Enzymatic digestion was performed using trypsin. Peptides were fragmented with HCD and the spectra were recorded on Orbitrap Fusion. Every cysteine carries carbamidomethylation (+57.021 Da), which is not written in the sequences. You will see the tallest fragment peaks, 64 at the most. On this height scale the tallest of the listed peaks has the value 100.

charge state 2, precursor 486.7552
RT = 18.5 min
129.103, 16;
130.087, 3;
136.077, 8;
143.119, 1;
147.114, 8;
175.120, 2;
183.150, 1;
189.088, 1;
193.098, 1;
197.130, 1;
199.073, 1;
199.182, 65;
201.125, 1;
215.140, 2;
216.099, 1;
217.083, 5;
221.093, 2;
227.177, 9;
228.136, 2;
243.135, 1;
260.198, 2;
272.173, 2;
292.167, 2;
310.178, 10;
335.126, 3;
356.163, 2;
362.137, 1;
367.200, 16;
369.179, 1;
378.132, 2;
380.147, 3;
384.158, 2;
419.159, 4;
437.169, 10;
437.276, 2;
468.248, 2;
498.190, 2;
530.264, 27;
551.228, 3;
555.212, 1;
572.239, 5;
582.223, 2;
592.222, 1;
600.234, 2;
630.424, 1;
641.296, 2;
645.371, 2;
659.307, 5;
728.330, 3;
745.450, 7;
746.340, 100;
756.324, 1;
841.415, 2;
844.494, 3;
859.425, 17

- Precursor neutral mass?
  The expression (m/z − 1.00728) × 2 evaluates to 971.496 Da.

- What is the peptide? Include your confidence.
  LISEYGYK
How sure: 0.99

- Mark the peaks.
  129.103: y1-18, 130.087: y1-17, 136.077: immonium Y, 147.114: y1, 189.088: int SE-28, 193.098: int YG-28, 199.073: int SE-18, 199.182: a2, 201.125: int IS, 217.083: int SE, 221.093: int YG, 227.177: b2, 292.167: y2-18, 310.178: y2, 362.137: int SEY-18, 367.200: y3, 380.147: int SEY, 384.158: int YGY, 437.169: int SEYG, 530.264: y4, 641.296: y5-18, 659.307: y5, 728.330: y6-18, 746.340: y6, 841.415: y7-18, 859.425: y7

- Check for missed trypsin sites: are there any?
  None.

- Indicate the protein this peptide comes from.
  Cache domain-containing protein (kuste3052, Q1Q1D0, Kuenenia stuttgartiensis), residues 102 to 109; the same sequence is also encoded elsewhere (other genes: 1).

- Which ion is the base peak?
  At m/z 746.340: y6, corresponding to the last 6 residues (SEYGYK), charge 1+.

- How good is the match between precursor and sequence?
  The error is -0.6 ppm relative to the theoretical m/z of 486.7555.